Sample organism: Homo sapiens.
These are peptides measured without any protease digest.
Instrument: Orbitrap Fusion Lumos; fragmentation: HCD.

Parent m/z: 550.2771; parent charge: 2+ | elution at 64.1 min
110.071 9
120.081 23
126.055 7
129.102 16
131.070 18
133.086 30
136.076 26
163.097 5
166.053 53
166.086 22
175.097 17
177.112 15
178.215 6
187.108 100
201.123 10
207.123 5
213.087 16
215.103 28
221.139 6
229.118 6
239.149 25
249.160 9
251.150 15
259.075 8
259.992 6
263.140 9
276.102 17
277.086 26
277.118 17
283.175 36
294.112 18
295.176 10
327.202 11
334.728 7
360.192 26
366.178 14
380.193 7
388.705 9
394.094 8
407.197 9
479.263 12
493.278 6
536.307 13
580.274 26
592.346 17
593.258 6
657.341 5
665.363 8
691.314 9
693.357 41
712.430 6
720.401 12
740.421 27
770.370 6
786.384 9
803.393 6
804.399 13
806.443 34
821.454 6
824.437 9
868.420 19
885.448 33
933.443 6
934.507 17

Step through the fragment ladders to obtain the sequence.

Precursor m/z 550.2771, charge 2+, neutral mass 1098.540 Da.

The y ladder begins at 19.018 (water plus a proton) and is read from the C-terminus:
y1 166.053: +147.035 = M(+15.99)
y2 294.112: +128.059 = Q
y3 407.197: +113.085 = L/I
y5 657.341: +250.144 = tentatively H + L/I, order unknown
y6 786.384: +129.043 = E
y7 885.448: +99.064 = V
The gap from the last y ion to the whole peptide (MH+) is 214.10, which corresponds to tentatively D + V, order unknown

b ladder from the N-terminus, baseline proton = 1.007:
b2 215.103: +214.096 = tentatively D + V, order unknown
b(n) 580.274: +365.171 = an unresolved gap
b(n) 693.357: +113.083 = L/I
b(n) 806.443: +113.086 = L/I
b(n) 934.507: +128.064 = Q
From the final b ion to the full peptide (MH+, water subtracted): 147.03 = M(+15.99)

Across the two ladders, b 580.274 to the complement of y 657.341: 137.06 = H

From these steps alone: [214.096 Da]VEHLLQM(+15.99). Read L as L or I.

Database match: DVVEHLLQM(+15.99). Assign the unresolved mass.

- DV: calculated 214.095, observed 214.096
Its calculated mass is 1098.538 Da, and the precursor gives 1098.540.

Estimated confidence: confident
Annotated peaks:
imm H 110.071
y1 166.053
a2 187.108
internal-VE-CO 201.123
b2 215.103
internal-VE 229.118
internal-HL 251.150
y2-H2O 276.102
y2-NH3 277.086
y2 294.112
internal-VEH 366.178
internal-EHL 380.193
y3 407.197
internal-VEHL 479.263
internal-EHLL 493.278
b5 580.274
y5 657.341
a6 665.363
b6 693.357
y6 786.384
b7 806.443
y7-CH4SO 821.454
y7-NH3 868.420
y7 885.448
b8 934.507